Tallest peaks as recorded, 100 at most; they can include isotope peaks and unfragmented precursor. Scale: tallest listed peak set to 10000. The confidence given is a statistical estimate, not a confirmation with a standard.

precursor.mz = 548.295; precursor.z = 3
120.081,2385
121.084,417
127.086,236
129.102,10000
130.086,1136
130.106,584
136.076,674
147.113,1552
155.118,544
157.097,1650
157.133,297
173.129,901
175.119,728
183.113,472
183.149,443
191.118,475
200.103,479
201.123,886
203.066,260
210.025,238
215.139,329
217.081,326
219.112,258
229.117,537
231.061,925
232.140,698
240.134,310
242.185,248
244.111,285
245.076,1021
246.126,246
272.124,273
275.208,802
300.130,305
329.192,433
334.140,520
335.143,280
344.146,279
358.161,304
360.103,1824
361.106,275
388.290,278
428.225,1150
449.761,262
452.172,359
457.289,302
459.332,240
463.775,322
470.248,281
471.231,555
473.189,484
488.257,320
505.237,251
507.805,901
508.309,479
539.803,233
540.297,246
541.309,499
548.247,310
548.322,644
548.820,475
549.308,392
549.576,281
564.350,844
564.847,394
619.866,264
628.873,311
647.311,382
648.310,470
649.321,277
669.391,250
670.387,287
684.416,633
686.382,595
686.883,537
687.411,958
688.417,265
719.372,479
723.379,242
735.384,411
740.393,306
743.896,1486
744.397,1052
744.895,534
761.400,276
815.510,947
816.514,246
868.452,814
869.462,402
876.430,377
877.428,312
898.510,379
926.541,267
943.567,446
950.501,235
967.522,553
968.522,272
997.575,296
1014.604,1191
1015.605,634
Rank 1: (carb)-LDDEIAQKNNALKK
Certainty: firm
Lower-ranked matches: none
PTMs: carbamylation on the N-terminus
Elemental formula: C69H119N21O25
Protein: Myosin-11 (MYH11, P35749)
Taxon: Homo sapiens
Precursor neutral mass: 1641.863 Da
Labelled peaks: 129.102 a1, 130.086 y1-NH3, 130.106 a1 isotope, 147.113 y1, 157.097 b1, 200.103 int AQ, 203.066 int DD-CO, 217.081 int DE-CO, 231.061 int DD, 242.185 int LK, 245.076 int DE, 272.124 b2, 275.208 y2, 300.130 int NNA, 358.161 int DEI, 360.103 int DDE, 361.106 int DDE isotope, 388.290 y3, 428.225 int KNNA, 459.332 y4, 463.775 y8-NH3 2+, 473.189 int DDEI, 507.805 y9 2+, 508.309 y9 2+ isotope, 564.350 y10 2+, 564.847 y10 2+ isotope, 619.866 y11-H2O 2+, 628.873 y11 2+, 670.387 y6-NH3, 686.382 y12 2+, 686.883 y12 2+ isotope, 687.411 y6, 688.417 y6 isotope, 735.384 y13-NH3 2+, 743.896 y13 2+, 744.397 y13 2+ isotope, 744.895 y13 2+ 2nd isotope, 815.510 y7, 816.514 y7 isotope, 926.541 y8-NH3, 943.567 y8, 997.575 y9-NH3, 1014.604 y9, 1015.605 y9 isotope

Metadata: Sample species: Homo sapiens. Sample details: material: lung tissue; clinical group: adjacent non-tumor lung; method: label-free LC-MS/MS, Q Exactive, basic reversed-phase fractionation; fraction: bRPLC fraction 07. Peptides were produced with trypsin as the protease. For these spectra the fragmentation method was HCD.